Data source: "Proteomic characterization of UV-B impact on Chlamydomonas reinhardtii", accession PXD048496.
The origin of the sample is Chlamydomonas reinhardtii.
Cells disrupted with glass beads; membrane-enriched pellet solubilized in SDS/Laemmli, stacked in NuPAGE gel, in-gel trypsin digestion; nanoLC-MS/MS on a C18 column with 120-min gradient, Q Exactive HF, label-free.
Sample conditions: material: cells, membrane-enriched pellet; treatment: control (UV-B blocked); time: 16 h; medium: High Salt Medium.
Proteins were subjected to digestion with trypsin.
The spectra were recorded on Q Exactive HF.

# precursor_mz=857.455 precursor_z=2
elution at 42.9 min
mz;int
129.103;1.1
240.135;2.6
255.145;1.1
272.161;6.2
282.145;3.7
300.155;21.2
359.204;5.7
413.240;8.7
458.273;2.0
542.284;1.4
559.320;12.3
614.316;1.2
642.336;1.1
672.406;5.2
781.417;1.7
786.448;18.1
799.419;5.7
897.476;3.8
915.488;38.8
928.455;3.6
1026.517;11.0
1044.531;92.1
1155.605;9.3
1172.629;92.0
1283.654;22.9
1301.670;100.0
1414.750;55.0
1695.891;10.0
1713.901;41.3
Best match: (fo)-GTLLEKEENITVSPR (prob. 90%)
Formula: C73H124N20O27
Monoisotopic mass: 1712.8945 Da
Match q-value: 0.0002
Organism: Chlamydomonas reinhardtii
Order not fixed by the main ion series: G1-L3, S13-R15
Marked peaks: {"359.204": "y3+", "458.273": "y4+", "559.320": "y5+", "672.406": "y6+", "786.448": "y7+", "915.488": "y8+", "1044.531": "y9+", "1172.629": "y10+", "1301.670": "y11+", "1414.750": "y12+", "300.155": "b3+", "413.240": "b4+", "542.284": "b5+", "799.419": "b7+", "928.455": "b8+", "255.145": "y2-NH3+", "897.476": "y8-H2O+", "1026.517": "y9-H2O+", "1283.654": "y11-H2O+", "642.336": "y11-H2O++", "282.145": "b3-H2O+", "781.417": "b7-H2O+", "272.161": "a3+", "1713.901": "parent+"}